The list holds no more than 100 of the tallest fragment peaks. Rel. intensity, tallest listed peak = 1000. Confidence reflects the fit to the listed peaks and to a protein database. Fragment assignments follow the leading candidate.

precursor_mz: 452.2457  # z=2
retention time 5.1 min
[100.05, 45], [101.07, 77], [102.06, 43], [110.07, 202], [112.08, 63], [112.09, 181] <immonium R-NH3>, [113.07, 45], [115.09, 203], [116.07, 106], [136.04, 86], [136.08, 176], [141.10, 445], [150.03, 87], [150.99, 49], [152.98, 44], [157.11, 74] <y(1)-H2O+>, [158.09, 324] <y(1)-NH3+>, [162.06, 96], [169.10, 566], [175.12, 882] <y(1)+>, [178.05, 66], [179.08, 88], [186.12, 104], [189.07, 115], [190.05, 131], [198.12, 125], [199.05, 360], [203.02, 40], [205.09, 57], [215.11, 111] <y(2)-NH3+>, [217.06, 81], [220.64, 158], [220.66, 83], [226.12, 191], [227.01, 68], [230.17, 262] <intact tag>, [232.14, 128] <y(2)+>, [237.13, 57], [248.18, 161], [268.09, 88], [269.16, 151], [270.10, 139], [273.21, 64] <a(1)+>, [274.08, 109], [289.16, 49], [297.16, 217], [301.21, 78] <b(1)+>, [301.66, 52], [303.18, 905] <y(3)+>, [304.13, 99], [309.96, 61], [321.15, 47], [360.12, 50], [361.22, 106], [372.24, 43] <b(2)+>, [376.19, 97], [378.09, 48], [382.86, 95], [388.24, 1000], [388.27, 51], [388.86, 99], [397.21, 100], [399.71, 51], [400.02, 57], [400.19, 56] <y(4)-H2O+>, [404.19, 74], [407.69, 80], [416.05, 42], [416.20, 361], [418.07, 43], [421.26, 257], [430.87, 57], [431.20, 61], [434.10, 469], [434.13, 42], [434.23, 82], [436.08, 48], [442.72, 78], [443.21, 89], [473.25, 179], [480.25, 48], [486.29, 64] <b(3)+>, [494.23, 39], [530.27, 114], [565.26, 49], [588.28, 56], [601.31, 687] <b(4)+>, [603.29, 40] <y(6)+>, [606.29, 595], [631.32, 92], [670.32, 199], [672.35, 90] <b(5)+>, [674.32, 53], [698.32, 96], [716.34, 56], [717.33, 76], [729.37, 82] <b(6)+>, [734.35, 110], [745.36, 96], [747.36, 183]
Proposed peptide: (tmt)-AANDAGR, probability 99%
Molecular formula: C33[13C]4H63N12[15N]O13; Precursor mass error: -0.5 ppm; Share of listed intensity explained: 27%; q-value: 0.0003; From protein: Tryptophan synthase alpha chain (trpA, A0ABX6NH40); Location: 12-18; Taxon: Oceanidesulfovibrio marinus; Measured neutral mass: 902.477 Da; Order not fixed by the main ion series: none

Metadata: In terms of species, the sample is from Oceanidesulfovibrio marinus. The sample: run type: fraction series; strain: CS1; material: cells. The sample was digested using trypsin. The instrument was Q Exactive Plus, and the fragmentation method was HCD.